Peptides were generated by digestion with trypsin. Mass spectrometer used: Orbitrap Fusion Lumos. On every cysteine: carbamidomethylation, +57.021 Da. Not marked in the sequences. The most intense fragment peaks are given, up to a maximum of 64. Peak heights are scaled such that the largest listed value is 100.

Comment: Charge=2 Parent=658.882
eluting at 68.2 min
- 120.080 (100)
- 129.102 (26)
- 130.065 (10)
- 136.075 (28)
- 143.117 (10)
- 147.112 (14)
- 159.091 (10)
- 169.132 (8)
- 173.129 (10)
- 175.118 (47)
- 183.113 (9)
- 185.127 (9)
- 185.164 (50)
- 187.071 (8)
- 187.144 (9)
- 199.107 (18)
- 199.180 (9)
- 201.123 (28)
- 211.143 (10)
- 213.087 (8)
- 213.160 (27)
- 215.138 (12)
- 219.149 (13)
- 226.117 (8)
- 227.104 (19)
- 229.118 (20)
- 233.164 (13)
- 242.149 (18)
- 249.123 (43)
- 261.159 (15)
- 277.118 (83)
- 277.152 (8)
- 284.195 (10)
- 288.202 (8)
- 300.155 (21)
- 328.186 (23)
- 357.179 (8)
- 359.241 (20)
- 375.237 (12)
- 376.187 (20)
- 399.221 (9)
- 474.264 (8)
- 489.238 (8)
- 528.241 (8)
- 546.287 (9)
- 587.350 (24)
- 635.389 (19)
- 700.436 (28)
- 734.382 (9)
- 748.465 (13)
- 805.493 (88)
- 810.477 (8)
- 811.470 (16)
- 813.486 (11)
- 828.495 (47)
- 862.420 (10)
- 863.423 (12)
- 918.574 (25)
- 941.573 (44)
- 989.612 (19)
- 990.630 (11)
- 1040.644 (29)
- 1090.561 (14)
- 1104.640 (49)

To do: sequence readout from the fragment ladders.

The precursor at m/z 658.882, charge 2+, has a neutral mass of 1315.749 Da.

y series read C-terminus first; origin at water plus a proton (19.018):
y1 175.118: +156.100 = R
y3 359.241: +184.123 = a gap that may be A + L/I (this step gives no order)
y4 474.264: +115.023 = D
y5 587.350: +113.086 = L/I
y6 700.436: +113.086 = L/I
y7 828.495: +128.059 = Q
y8 941.573: +113.078 = L/I
y9 1040.644: +99.071 = V
From the end of the y ladder to the whole peptide (MH+): 276.11 = a gap that may be E + F (this step gives no order)

b series | from N-terminus | start H+ (1.007):
b2 277.118: +276.111 = a gap that may be E + F (this step gives no order)
b3 376.187: +99.069 = V

Reading, N- to C-terminus: [gap 276.111]VLQLLD[gap 184.123]R (unresolved stretches are given as masses). Leu and Ile weigh the same, so both are written L.

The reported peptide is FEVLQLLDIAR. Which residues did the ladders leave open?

FE weighs 276.111, for the gap of 276.111.
IA weighs 184.121, for the gap of 184.123.
The whole peptide comes to 1315.750 Da, against 1315.749 measured.

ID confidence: 0.99
Fragment annotation:
175.118	y1
359.241	y3
474.264	y4
587.350	y5
700.436	y6
828.495	y7
941.573	y8
1040.644	y9
277.118	b2
376.187	b3
810.477	y7-18
811.470	y7-17
249.123	a2
300.155	DIA internal
120.080	F immonium